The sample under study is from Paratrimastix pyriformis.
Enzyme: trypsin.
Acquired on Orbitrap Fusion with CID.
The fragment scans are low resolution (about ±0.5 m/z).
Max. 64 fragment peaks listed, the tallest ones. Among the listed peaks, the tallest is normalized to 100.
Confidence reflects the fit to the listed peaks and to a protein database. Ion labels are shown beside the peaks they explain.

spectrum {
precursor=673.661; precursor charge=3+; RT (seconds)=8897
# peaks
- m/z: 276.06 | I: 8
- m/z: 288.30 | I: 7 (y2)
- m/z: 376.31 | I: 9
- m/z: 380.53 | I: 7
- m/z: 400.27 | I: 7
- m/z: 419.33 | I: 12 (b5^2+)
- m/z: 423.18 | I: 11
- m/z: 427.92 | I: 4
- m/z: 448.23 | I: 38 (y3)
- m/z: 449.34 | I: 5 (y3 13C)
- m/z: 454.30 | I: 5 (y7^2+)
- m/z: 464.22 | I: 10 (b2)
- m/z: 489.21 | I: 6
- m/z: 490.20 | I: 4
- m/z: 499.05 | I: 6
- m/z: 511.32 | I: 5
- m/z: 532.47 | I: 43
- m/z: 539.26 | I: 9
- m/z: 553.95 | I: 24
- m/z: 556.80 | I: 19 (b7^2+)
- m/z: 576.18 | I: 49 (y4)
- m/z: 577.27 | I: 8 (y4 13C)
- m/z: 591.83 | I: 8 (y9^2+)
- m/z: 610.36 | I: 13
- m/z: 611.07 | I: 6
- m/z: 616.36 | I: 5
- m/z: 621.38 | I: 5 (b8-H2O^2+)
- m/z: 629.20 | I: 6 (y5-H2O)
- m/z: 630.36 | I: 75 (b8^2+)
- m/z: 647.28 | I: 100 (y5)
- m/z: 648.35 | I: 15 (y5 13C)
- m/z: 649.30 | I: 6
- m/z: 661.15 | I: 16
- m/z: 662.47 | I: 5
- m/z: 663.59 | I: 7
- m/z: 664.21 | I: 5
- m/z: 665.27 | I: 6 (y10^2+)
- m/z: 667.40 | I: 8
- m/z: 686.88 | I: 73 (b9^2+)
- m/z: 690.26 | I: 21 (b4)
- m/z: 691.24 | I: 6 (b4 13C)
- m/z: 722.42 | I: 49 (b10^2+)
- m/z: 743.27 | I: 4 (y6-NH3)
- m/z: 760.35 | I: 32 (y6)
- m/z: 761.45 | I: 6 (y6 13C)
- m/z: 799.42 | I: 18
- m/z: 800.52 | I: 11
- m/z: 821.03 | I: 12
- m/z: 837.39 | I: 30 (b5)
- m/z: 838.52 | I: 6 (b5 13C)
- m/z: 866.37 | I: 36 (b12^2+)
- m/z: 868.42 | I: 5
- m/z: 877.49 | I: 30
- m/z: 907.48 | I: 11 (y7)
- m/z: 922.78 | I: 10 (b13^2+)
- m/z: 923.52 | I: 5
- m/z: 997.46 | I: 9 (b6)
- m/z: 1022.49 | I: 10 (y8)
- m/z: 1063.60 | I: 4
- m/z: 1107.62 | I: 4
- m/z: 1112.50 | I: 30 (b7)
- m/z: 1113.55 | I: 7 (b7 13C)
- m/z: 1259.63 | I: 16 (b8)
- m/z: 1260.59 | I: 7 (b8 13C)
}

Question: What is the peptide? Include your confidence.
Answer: [TMT6plex]-FSPEFC[Carbamidomethyl]DFIAQC[Carbamidomethyl]LR
Confidence in the match: 0.99

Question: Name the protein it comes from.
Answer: mitogen-activated protein kinase kinase (PAPYR_6804, A0ABQ8ULM3), residues 1163 to 1176.

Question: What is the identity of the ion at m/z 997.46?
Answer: The peak at m/z 997.46 comes from b6, that is, the first 6 residues (FSPEFC), charge 1+.

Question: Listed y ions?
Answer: y2, y3, y4, y5, y6, y7, y8, y9 and y10.

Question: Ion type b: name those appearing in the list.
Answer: b2, b4, b5, b6, b7, b8, b9, b10, b12 and b13.